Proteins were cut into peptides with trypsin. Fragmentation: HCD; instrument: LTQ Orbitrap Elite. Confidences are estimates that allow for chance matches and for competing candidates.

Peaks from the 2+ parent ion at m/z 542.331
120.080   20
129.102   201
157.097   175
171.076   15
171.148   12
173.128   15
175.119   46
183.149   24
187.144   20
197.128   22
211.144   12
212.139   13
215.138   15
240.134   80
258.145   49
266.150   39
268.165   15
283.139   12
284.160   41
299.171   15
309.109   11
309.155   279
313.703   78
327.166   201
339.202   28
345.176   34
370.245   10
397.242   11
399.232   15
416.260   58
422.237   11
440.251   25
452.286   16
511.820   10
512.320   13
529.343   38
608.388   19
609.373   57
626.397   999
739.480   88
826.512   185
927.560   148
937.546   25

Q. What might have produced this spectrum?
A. KTDIPLLQR (near certain, 99%)

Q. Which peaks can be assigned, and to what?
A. y(1) = 175.119, int IP-CO = 183.149, int IP = 211.144, b(2)-H2O = 212.139, y(5)²⁺ = 313.703, b(3)-H2O = 327.166, b(3) = 345.176, y(6)²⁺ = 370.245, y(3)-NH3 = 399.232, y(3) = 416.260, b(4)-H2O = 440.251, int PLLQ = 452.286, y(4)-NH3 = 512.320, y(4) = 529.343, y(5)-NH3 = 609.373, y(5) = 626.397, y(6) = 739.480, y(8)-H2O = 937.546